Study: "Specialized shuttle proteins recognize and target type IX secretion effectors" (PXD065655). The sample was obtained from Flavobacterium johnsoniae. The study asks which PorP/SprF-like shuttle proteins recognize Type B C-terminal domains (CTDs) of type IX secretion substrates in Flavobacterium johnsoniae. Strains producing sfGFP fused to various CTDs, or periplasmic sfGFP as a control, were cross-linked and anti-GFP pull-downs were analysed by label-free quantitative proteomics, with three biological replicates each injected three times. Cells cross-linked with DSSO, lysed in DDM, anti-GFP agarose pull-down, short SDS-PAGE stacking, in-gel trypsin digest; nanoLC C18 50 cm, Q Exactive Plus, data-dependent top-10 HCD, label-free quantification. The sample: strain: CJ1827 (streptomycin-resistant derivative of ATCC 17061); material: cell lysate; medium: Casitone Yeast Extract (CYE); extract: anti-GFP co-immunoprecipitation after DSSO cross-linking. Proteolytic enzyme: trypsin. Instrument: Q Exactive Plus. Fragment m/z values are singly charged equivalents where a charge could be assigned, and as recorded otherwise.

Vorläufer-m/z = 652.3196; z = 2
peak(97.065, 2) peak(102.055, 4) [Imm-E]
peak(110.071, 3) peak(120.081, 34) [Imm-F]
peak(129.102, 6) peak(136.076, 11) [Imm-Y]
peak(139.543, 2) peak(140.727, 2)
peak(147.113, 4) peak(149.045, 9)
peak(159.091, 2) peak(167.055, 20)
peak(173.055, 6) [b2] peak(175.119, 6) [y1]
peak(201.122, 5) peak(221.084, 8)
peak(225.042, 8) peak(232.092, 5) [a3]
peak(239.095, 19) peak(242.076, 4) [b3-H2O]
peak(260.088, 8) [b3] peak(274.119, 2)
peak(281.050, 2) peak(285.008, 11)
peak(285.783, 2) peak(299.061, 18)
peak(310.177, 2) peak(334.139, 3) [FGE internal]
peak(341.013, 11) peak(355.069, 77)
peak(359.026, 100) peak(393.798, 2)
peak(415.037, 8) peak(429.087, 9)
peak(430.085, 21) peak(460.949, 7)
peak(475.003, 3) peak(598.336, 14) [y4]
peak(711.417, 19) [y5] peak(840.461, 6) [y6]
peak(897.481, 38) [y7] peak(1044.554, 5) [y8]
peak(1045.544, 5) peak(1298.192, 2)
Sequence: DGSFGEIYFIR (99%)
Mods: none
Chemical formula: C61H86N14O18
Precursor mass error: +0.1 ppm
Cleavages seen: 7 of 10
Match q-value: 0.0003
Source protein: Six-hairpin glycosidase (BKM63_19760, A0A1J7CKM2)
Residues: 197-207
Observed mass: 1302.625 Da
Order not shown by the fragments: D1-G2, Y8-I10